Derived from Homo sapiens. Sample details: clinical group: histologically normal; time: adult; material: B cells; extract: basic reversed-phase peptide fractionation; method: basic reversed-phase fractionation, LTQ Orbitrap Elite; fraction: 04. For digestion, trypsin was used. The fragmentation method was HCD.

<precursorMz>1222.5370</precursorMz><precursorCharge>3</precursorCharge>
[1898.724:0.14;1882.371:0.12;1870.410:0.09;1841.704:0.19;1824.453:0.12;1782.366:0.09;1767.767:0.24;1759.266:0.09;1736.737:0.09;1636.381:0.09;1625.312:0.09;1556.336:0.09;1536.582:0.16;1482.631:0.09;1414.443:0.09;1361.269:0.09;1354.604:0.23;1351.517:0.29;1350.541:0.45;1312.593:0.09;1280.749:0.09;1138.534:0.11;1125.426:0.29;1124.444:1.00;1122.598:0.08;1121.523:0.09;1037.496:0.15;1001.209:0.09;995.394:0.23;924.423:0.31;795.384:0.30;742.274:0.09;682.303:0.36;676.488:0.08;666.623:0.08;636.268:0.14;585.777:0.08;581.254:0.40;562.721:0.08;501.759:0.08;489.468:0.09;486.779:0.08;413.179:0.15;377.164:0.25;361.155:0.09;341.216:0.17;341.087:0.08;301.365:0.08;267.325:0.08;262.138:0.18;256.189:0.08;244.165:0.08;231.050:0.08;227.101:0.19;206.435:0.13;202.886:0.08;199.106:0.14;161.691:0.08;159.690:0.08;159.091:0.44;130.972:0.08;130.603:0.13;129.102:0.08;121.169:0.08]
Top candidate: RNDSYTEEEPEWFSAGPTSQSETIELTGFDDK
Estimated confidence: probable, 90%
Formula: C158H229N39O62
Calculated monoisotopic mass: 3664.5965 Da
Mass error: -2.0 ppm
Share of listed intensity explained: 49%
Species: Homo sapiens
Observed mass: 3664.589 Da
Assigned peaks: [(262.138, "y_2"), (377.164, "y_3"), (581.254, "y_5"), (682.303, "y_6"), (795.384, "y_7"), (924.423, "y_8"), (1037.496, "y_9"), (636.268, "b_5"), (995.394, "b_8"), (1124.444, "b_9"), (562.721, "b_9^2+"), (1350.541, "b_11"), (129.102, "y_1-H2O"), (1121.523, "y_10-NH3"), (199.106, "int(PT)"), (227.101, "int(EP)"), (413.179, "int(PEW)"), (159.091, "imm. W")]